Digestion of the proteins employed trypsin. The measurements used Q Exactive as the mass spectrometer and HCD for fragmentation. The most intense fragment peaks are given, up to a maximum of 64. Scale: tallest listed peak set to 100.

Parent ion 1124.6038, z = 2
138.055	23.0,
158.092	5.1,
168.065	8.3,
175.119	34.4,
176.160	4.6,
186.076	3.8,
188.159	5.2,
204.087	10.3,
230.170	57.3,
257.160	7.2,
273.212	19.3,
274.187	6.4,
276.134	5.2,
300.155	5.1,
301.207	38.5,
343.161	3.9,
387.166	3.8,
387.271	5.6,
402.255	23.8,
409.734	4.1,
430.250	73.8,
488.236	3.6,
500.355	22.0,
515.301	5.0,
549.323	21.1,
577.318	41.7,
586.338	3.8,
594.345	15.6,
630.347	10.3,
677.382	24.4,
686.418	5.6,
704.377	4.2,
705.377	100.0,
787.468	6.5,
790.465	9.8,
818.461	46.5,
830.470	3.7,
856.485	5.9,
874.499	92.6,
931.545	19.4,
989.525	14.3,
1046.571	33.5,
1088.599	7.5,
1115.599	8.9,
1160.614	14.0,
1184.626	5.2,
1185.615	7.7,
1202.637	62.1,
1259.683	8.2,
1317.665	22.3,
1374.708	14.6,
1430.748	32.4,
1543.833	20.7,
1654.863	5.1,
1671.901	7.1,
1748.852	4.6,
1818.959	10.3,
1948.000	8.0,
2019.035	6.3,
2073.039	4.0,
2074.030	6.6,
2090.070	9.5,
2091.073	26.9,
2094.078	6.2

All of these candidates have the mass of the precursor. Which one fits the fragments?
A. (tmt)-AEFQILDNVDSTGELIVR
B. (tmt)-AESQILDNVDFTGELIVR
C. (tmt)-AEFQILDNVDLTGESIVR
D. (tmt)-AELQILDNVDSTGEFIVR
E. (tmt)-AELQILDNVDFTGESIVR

A fits best. Looking at matched b and y ions, we get 27 for A, 11 for B, 23 for C, 7 for D and 7 for E.

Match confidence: 99%
Peak annotations: 158.092 = y1-NH3 | 175.119 = y1 | 230.170 = tag ion | 257.160 = y2-NH3 | 273.212 = a1 | 274.187 = y2 | 276.134 = internal FQ | 300.155 = internal GEL | 301.207 = b1 | 343.161 = internal LDN | 387.271 = y3 | 402.255 = a2 | 430.250 = b2 | 500.355 = y4 | 549.323 = a3 | 577.318 = b3 | 677.382 = a4 | 686.418 = y6 | 705.377 = b4 | 787.468 = y7 | 790.465 = a5 | 818.461 = b5 | 856.485 = y8-H2O | 874.499 = y8 | 931.545 = b6 | 989.525 = y9 | 1046.571 = b7 | 1088.599 = y10 | 1115.599 = precursor-H2O^2 | 1160.614 = b8 | 1184.626 = y11-H2O | 1185.615 = y11-NH3 | 1202.637 = y11 | 1259.683 = b9 | 1317.665 = y12 | 1374.708 = b10 | 1430.748 = y13 | 1543.833 = y14 | 1654.863 = y15-NH3 | 1671.901 = y15 | 1748.852 = b14 | 1818.959 = y16 | 1948.000 = y17